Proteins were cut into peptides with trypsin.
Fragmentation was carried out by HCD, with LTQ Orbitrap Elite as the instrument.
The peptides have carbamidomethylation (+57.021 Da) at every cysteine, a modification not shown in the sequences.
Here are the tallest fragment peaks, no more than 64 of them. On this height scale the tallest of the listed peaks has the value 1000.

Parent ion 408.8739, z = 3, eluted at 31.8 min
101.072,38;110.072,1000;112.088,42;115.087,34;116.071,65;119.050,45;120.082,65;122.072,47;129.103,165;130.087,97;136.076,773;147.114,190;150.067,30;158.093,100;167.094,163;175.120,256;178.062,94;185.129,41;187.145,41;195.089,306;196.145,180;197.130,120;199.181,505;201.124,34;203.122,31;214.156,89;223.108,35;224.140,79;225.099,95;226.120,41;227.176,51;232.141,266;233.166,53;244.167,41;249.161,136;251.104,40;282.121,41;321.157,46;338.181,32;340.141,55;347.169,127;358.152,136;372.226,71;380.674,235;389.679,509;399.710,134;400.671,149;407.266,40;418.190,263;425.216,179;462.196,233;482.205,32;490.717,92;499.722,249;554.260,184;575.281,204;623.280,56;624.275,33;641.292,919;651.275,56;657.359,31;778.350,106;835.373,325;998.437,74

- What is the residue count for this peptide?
  Its length is 10 residues.

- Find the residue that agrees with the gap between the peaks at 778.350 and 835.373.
  The match is glycine (G): gap 57.023, residue mass 57.021.

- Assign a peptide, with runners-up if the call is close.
  IIYGHSESYR [confident]

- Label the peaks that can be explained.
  [(175.120, "y1"), (338.181, "y2"), (425.216, "y3"), (554.260, "y4"), (641.292, "y5"), (778.350, "y6"), (389.679, "y6++"), (835.373, "y7"), (418.190, "y7++"), (998.437, "y8"), (499.722, "y8++"), (227.176, "b2"), (158.093, "y1-NH3"), (321.157, "y2-NH3"), (623.280, "y5-H2O"), (380.674, "y6-H2O++"), (490.717, "y8-H2O++"), (372.226, "b3-H2O"), (199.181, "a2"), (167.094, "internal GH-CO"), (195.089, "internal GH"), (223.108, "internal SY-CO"), (225.099, "internal HS"), (251.104, "internal SY"), (282.121, "internal GHS"), (358.152, "internal YGH"), (110.072, "Imm-H"), (112.088, "Imm-R-NH3"), (136.076, "Imm-Y")]

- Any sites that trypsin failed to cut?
  No.

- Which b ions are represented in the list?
  b2.